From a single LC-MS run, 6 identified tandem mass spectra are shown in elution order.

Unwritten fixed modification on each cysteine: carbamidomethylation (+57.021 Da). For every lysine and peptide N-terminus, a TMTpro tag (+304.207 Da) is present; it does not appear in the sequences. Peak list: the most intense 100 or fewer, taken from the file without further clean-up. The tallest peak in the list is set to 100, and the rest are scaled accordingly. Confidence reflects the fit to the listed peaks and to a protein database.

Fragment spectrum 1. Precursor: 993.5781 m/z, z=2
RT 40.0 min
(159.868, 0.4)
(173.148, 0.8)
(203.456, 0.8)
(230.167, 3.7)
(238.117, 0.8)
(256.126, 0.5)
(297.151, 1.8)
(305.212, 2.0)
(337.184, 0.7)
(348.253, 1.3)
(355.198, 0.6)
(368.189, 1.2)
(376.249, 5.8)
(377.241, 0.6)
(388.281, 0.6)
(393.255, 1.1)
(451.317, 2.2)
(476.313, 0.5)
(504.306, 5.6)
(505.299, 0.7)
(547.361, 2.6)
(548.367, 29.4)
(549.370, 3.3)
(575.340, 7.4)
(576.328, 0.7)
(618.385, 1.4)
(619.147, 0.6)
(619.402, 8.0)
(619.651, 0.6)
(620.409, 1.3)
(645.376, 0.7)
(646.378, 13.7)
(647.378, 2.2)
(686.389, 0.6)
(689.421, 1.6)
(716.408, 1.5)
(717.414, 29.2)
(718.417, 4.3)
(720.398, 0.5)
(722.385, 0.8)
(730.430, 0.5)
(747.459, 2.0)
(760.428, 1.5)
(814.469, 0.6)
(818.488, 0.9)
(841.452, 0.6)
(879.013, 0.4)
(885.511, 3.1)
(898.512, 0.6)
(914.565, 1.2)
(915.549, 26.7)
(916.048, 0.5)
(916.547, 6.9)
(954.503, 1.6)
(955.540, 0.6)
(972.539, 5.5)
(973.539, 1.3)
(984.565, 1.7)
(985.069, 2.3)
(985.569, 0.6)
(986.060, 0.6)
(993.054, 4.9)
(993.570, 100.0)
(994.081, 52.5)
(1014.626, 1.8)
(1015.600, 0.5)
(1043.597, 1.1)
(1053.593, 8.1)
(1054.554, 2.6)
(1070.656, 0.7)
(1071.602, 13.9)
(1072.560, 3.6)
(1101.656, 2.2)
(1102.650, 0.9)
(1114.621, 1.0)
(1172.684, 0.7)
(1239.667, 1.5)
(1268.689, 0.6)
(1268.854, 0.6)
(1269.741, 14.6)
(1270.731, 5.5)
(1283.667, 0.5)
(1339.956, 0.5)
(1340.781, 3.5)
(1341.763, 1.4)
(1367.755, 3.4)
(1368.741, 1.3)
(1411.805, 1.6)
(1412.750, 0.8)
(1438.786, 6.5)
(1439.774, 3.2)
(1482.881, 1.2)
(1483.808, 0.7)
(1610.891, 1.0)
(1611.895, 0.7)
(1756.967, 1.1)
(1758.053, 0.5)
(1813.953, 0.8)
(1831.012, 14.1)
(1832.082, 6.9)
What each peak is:
238.117,internal PAS-H2O
256.126,internal PAS
305.212,intact tag
348.253,a1+
355.198,internal PASV
368.189,internal PAQA
376.249,b1+
451.317,y1+
476.313,a2+
504.306,b2+
548.367,y2+
549.370,y2+ M+1
575.340,b3+
618.385,a4+
619.402,y3+
620.409,y3+ M+1
646.378,b4+
647.378,b4+ M+1
689.421,a5+
717.414,b5+
718.417,b5+ M+1
730.430,y4-NH3+
747.459,y4+
814.469,b6+
818.488,y5+
885.511,b7+
898.512,y6-NH3+
915.549,y6+
916.547,y6+ M+1
972.539,b8+
973.539,b8+ M+1
984.565,precursor-H2O++
985.069,precursor-NH3++
985.569,precursor-NH3++ M+1
1014.626,y7+
1053.593,b9-H2O+
1071.602,b9+
1101.656,y8+
1102.650,y8+ M+1
1172.684,y9+
1239.667,b11+
1269.741,y10+
1340.781,y11+
1367.755,b12+
1411.805,y12+
1438.786,b13+
1610.891,y14+
1611.895,y14+ M+1
ID: AQAAAPASVPAQAPK, 99%
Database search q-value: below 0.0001
Order not shown by the fragments: none

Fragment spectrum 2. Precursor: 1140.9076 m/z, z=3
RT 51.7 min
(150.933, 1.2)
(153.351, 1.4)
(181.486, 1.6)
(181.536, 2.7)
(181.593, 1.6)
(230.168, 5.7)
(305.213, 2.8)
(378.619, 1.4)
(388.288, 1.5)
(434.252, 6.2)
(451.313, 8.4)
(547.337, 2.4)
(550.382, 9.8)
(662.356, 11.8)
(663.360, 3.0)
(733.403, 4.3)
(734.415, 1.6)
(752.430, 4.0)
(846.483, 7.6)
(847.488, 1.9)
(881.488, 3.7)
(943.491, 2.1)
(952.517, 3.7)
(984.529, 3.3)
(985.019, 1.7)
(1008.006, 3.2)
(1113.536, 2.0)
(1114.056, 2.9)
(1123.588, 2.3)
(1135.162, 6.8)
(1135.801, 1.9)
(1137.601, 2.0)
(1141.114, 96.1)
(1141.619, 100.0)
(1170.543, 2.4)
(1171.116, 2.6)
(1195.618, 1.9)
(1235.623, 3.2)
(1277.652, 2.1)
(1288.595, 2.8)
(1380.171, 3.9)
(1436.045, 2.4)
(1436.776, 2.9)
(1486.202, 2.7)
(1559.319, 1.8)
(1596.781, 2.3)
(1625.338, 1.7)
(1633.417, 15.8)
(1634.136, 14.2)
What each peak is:
305.213,intact tag
434.252,b1+
451.313,y1+
547.337,b2+
550.382,y2+
662.356,b3+
663.360,b3+ M+1
733.403,b4+
734.415,y4-H2O+
752.430,y4+
846.483,b5+
847.488,b5+ M+1
881.488,y5+
943.491,y11++
952.517,y6+
984.529,b12++
1008.006,y12++
1113.536,b14++
1195.618,y8+
1235.623,y16-H2O++
1277.652,b9+
1380.171,y19++
ID: ELDAISTNEEEKEENEAESDVK, 99%
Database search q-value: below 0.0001
Order not shown by the fragments: S6-E9, N15-E16, S19-D20

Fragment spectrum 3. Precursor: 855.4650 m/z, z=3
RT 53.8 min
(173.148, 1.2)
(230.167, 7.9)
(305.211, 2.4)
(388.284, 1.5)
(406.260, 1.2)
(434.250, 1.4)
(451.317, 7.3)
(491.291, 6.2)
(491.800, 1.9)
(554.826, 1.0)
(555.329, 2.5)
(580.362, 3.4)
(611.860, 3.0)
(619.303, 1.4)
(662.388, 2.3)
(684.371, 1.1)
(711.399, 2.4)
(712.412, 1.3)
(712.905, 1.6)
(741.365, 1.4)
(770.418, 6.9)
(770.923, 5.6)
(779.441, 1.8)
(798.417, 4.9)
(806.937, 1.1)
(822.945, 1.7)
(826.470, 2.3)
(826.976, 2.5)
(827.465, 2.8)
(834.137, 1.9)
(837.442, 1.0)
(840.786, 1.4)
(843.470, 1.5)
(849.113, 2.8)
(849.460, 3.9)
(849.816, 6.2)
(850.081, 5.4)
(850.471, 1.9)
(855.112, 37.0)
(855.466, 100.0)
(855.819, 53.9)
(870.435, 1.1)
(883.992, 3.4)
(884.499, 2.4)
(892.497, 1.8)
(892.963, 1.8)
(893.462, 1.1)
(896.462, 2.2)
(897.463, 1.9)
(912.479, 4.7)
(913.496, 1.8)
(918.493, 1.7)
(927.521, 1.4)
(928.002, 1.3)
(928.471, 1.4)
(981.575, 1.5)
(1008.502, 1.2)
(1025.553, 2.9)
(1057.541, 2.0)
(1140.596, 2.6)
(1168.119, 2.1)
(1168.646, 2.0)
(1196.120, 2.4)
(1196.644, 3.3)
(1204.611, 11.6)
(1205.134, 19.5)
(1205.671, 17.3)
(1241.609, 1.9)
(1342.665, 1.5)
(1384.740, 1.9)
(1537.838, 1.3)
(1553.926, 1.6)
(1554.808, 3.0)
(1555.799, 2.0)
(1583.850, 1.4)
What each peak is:
305.211,intact tag
406.260,a1+
434.250,b1+
451.317,y1+
491.291,b3++
555.329,b4++
580.362,y2+
611.860,b5++
662.388,b6++
711.399,y3+
712.905,b7++
770.418,b8++
770.923,b8++ M+1
798.417,y4+
849.460,precursor-H2O+++
855.466,precursor+++
883.992,b10++
884.499,b10++ M+1
912.479,y5+
918.493,b11-H2O++
927.521,b11++
981.575,b3+
1025.553,y6+
1057.541,b13++
1140.596,y7+
1205.671,b5-NH3+
1241.609,y8+
1342.665,y9+
1583.850,y11+
ID: EKDQLTTDLNSMEK, 99%
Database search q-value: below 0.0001
Order not shown by the fragments: K2-D3

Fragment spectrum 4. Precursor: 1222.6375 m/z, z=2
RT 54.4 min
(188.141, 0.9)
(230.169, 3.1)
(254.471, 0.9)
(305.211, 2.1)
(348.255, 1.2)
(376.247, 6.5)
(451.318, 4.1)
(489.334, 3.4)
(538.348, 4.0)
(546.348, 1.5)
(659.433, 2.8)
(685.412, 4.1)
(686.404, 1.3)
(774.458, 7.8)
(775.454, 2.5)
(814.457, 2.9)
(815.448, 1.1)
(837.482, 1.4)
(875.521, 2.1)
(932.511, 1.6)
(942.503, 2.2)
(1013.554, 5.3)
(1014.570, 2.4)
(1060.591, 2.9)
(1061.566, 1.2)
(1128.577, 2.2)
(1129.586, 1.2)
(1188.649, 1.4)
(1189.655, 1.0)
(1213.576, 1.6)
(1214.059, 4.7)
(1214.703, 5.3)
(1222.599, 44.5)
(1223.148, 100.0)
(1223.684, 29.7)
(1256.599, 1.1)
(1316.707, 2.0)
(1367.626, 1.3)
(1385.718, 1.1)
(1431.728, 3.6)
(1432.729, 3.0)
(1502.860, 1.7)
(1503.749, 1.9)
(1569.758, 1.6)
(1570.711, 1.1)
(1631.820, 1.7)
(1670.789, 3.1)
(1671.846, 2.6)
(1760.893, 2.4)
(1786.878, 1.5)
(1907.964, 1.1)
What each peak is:
305.211,intact tag
348.255,a1+
376.247,b1+
451.318,y1+
489.334,b2+
538.348,y2+
546.348,b3+
659.433,b4+
685.412,y3+
774.458,b5+
814.457,y4+
875.521,b6+
942.503,y5+
1013.554,y6+
1060.591,b8+
1128.577,y7+
1129.586,y7+ M+1
1188.649,b9+
1189.655,b9+ M+1
1316.707,b10+
1431.728,b11+
1432.729,b11+ M+1
1569.758,y11+
1670.789,y12+
ID: ALGLDTGQQQDAQEFSK, 99%
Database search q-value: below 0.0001
Order not shown by the fragments: G7-Q8

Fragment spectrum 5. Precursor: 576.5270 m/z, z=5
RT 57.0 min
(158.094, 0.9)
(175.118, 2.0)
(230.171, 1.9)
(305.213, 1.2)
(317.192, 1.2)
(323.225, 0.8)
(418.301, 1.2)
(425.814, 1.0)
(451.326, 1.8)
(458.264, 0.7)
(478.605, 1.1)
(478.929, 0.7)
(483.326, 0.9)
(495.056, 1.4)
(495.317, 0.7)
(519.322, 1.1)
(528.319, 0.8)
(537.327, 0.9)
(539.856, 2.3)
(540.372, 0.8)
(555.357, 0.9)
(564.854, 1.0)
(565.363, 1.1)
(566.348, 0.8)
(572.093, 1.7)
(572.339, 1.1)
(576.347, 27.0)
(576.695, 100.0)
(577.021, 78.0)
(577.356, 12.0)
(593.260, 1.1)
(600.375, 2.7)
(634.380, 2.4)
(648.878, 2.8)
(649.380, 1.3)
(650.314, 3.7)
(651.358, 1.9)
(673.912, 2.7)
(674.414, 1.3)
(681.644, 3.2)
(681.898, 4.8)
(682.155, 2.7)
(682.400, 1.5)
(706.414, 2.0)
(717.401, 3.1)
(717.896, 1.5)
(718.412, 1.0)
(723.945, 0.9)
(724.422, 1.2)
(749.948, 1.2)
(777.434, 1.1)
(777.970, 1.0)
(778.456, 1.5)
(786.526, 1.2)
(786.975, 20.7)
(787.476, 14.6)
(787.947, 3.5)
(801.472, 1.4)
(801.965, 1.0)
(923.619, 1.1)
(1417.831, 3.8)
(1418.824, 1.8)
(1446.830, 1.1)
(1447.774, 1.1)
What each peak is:
418.301,b1+
425.814,b2++
451.326,y1+
478.605,y10+++
483.326,b3++
528.319,b8+++
564.854,b4++
600.375,b5++
648.878,y9++
649.380,y9++ M+1
673.912,b6++
674.414,b6++ M+1
717.401,y10++
717.896,y10++ M+1
ID: LKDYAFVHFEDRGAAVK, 99%
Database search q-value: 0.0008
Order not shown by the fragments: F9-V16

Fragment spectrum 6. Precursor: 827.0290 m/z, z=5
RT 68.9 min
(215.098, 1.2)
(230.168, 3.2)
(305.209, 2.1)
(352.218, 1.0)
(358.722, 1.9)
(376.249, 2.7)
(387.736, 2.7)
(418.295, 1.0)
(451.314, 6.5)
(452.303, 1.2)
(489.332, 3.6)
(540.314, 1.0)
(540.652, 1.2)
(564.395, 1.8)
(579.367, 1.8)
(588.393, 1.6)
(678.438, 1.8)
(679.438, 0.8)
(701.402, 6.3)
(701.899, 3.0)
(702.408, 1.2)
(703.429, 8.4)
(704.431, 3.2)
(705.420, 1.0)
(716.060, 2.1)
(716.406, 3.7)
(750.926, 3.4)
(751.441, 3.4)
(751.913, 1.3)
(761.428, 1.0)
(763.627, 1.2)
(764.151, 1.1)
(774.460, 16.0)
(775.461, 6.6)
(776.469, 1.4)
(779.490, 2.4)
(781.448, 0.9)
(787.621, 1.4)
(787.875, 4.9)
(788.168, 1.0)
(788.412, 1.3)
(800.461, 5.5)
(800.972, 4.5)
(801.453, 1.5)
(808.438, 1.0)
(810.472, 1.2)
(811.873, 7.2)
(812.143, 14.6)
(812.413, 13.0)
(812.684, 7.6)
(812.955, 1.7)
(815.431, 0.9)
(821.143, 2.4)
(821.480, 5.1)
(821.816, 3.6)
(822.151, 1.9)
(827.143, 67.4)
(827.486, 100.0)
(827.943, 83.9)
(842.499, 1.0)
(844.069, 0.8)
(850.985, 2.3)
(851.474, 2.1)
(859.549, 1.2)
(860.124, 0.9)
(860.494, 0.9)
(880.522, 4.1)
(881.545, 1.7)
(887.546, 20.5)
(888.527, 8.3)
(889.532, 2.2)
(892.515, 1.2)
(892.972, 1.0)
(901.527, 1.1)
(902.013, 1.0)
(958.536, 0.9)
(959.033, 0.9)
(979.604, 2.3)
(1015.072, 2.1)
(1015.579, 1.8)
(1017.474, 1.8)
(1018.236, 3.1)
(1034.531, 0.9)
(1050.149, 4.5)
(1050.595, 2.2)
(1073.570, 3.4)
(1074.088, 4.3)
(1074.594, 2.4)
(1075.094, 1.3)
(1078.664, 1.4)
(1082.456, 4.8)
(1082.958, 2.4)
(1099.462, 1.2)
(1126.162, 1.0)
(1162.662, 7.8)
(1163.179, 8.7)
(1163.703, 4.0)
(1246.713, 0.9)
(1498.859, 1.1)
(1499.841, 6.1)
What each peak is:
305.209,intact tag
358.722,y3++
376.249,b1+
451.314,y1+
489.332,b2+
540.314,y7+++
540.652,y7+++ M+1
579.367,y2+
588.393,b3+
703.429,b4+
704.431,b4+ M+1
716.060,y12+++
774.460,b5+
775.461,b5+ M+1
776.469,b5+ M+2
801.453,y7-NH3++
859.549,a6+
887.546,b6+
1073.570,y12++
ID: AIVDALPPPCESACTVPTDVDKWFHHQK, 90%
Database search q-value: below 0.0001
Order not shown by the fragments: P7-V16, P17-D21, K22-H25
Likely co-fragmented peptide: FKGPFTDVVTTNLK, 3+, precursor 827.15. Ions: y2+ 564.395, y3+ 678.438, y4+ 779.490, y6+ 979.604, y7+ 1078.664

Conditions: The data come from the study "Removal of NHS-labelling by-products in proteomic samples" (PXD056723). Species listed for the study: Homo sapiens and Bos taurus. Tryptic digests labelled with TMTpro, quenched/treated with Tris, hydroxylamine or methylamine (or methanol, ammonium hydroxide for protein mix, 3 h); channels pooled and phosphopeptides enriched with magnetic Zr IMAC beads; LC-MS/MS on Orbitrap Ascend. Recorded for this sample: strain: Expi293; material: cell line tryptic peptides; treatment: Tris quench. The peptides come from proteins digested with trypsin. Recorded with HCD fragmentation (instrument: Orbitrap Ascend).